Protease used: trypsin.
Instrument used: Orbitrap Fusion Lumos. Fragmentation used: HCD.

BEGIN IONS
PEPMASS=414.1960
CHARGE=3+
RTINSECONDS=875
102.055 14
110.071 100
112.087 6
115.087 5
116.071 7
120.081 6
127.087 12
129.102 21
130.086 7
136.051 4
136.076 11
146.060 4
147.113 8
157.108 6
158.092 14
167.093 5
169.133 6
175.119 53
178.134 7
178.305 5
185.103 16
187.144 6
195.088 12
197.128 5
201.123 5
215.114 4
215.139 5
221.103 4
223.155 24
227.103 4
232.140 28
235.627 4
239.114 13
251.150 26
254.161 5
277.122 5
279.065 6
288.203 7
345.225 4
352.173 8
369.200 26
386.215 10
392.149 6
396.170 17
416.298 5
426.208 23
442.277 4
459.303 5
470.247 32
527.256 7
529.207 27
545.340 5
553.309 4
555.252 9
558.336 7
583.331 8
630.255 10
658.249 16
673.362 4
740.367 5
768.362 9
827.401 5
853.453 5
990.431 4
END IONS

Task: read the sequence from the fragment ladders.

The precursor appears at m/z 414.1960 with charge 3+; its neutral mass is 1239.566 Da.

y ladder (C-terminus first), start = water + proton (19.018):
y1 175.119: +156.101 = R
y2 232.140: +57.021 = G
y3 369.200: +137.060 = H
y4 470.247: +101.047 = T
y5 583.331: +113.084 = L/I
y7 827.401: +244.070 = a gap that could be D + E, or M(+15.99) + P
y8 990.431: +163.030 = M(+31.99)
Final y -> MH+: 250.14 = a gap that could be H + L/I

The b-ion series, read from the N-terminus, with a start of 1.007 (one proton):
b2 251.150: +250.143 = a gap that could be H + L/I
b4 529.207: +278.057 = a gap that could be M + M(+15.99)
b5 658.249: +129.042 = E

The complement of y 827.401 lies 115.03 from b 529.207: D

That gives {250.143}M[Dioxidation]DELTHGR; these steps do not settle the rest. I and L are not distinguished.

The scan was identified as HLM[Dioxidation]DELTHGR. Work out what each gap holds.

HL accounts for the 250.143 gap (calc. 250.143).
The peptide's calculated mass is 1239.567 Da.

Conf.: fairly confident, 90%
Peak identities:
102.06 → Imm-E
110.07 → Imm-H
112.09 → Imm-R-NH3
157.11 → y1-H2O
158.09 → y1-NH3
167.09 → internal HG-CO
175.12 → y1
185.10 → y3^2+
187.14 → internal LT-CO
195.09 → internal HG
197.13 → internal LT-H2O
215.11 → y2-NH3
215.14 → internal LT
221.10 → internal TH-H2O
223.16 → a2
232.14 → y2
235.63 → y4^2+
239.11 → internal TH
251.15 → b2
277.12 → internal LM[Dioxidation]
279.07 → internal M[Dioxidation]D
352.17 → y3-NH3
369.20 → y3
392.15 → internal LM[Dioxidation]D
396.17 → b3-H2O
470.25 → y4
529.21 → b4
583.33 → y5
630.26 → a5
658.25 → b5
827.40 → y7
990.43 → y8